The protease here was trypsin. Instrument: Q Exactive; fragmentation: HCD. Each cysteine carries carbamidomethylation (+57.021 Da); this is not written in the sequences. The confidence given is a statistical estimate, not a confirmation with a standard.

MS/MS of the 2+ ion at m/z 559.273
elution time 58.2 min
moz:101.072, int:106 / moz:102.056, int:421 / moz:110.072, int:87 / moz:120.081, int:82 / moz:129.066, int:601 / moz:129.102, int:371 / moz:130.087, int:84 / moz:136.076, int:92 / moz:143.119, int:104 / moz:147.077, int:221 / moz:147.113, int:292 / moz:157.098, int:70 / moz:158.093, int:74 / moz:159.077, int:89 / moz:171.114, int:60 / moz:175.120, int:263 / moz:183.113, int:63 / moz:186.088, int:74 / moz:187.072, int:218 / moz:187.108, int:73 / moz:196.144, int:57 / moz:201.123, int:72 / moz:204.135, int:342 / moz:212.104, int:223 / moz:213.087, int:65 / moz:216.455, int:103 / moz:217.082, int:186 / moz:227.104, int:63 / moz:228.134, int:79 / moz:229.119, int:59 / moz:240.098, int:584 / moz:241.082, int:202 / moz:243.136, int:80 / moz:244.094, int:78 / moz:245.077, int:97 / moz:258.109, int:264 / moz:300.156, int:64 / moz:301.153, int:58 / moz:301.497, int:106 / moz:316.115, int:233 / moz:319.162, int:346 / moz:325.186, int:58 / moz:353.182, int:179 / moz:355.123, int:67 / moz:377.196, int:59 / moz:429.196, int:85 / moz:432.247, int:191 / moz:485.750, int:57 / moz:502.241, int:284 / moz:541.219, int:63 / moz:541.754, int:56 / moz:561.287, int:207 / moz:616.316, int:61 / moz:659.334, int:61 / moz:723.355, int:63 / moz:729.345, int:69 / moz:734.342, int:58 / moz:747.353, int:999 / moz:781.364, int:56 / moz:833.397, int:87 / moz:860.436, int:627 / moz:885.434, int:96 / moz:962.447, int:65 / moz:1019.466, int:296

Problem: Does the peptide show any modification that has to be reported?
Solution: No, nothing to report.

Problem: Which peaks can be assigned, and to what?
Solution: 147.113 [y1+ +K] | 204.135 [y2+ +G] | 319.162 [y3+ +D] | 432.247 [y4+ +I] | 561.287 [y5+ +E] | 747.353 [y7+ +GE] | 860.436 [y8+ +L] | 258.109 [b2+ +EQ] | 129.102 [y1-H2O+] | 130.087 [y1-NH3+] | 187.108 [y2-NH3+] | 301.153 [y3-H2O+] | 729.345 [y7-H2O+] | 485.750 [y9-H2O++] | 240.098 [b2-H2O+] | 241.082 [b2-NH3+] | 353.182 [b3-H2O+] | 102.056 [a1+] | 143.119 [int(LG-CO)] | 159.077 [int(GE-CO)] | 171.114 [int(LG)] | 187.072 [int(GE)] | 201.123 [int(ID-CO)] | 229.119 [int(ID)] | 243.136 [int(EI)] | 300.156 [int(LGE)] | 316.115 [int(GEE)] | 429.196 [int(LGEE)] | 101.072 [imm Q]

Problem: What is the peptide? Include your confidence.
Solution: EQLGEEIDGK
Confidence: 99%
Other candidates: n/a

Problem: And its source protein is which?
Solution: Nucleolar RNA helicase 2 (LOC423693, A0A8V0ZTR5, Gallus gallus), residues 594 to 603.

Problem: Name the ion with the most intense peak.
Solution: The m/z 747.353 peak is y7+, meaning the last 7 residues (GEEIDGK), charge 1+.

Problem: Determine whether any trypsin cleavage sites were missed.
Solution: Zero missed sites.